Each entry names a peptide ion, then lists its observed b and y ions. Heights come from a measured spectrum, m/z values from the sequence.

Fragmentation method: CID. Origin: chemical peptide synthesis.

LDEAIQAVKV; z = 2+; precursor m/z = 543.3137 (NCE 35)
Masse 229.118 Int. 15 b2
Masse 246.181 Int. 54 y2
Masse 345.250 Int. 5 y3
Masse 358.161 Int. 5 b3
Masse 416.287 Int. 10 y4
Masse 429.198 Int. 17 b4
Masse 484.774 Int. 17 b9 2+
Masse 486.772 Int. 1 y9 2+
Masse 657.429 Int. 13 y6
Masse 670.341 Int. 13 b6
Masse 728.466 Int. 11 y7
Masse 741.378 Int. 8 b7
Masse 840.446 Int. 100 b8
Masse 857.509 Int. 17 y8
Masse 968.541 Int. 8 b9
Masse 972.536 Int. 3 y9

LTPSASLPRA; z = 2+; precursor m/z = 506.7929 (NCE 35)
Masse 215.139 Int. 3 b2
Masse 343.209 Int. 2 y3
Masse 399.727 Int. 100 y8 2+
Masse 456.293 Int. 1 y4
Masse 462.269 Int. 1 b9 2+
Masse 470.261 Int. 2 b5
Masse 543.325 Int. 3 y5
Masse 670.377 Int. 1 b7
Masse 798.447 Int. 9 y8

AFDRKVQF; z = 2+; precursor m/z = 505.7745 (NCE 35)
Masse 166.086 Int. 30 y1
Masse 219.113 Int. 22 b2
Masse 245.624 Int. 4 b4 2+
Masse 294.145 Int. 20 y2
Masse 334.140 Int. 14 b3
Masse 339.208 Int. 50 y5 2+
Masse 359.206 Int. 24 b6 2+
Masse 393.213 Int. 86 y3
Masse 396.722 Int. 20 y6 2+
Masse 423.235 Int. 100 b7 2+
Masse 470.256 Int. 22 y7 2+
Masse 490.241 Int. 30 b4
Masse 521.308 Int. 6 y4
Masse 618.336 Int. 42 b5
Masse 677.409 Int. 26 y5
Masse 717.404 Int. 92 b6
Masse 792.436 Int. 28 y6
Masse 845.463 Int. 30 b7

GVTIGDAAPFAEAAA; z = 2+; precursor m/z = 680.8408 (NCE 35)
Masse 258.145 Int. 6 b3
Masse 361.172 Int. 12 y4
Masse 371.229 Int. 19 b4
Masse 428.250 Int. 12 b5
Masse 432.209 Int. 12 y5
Masse 543.277 Int. 25 b6
Masse 579.277 Int. 25 y6
Masse 614.314 Int. 94 b7
Masse 685.352 Int. 25 b8
Masse 747.367 Int. 100 y8
Masse 782.404 Int. 12 b9
Masse 818.404 Int. 31 y9
Masse 929.473 Int. 19 b10
Masse 933.431 Int. 6 y10
Masse 990.453 Int. 44 y11
Masse 1000.510 Int. 31 b11
Masse 1103.537 Int. 12 y12
Masse 1129.552 Int. 37 b12
Masse 1200.589 Int. 44 b13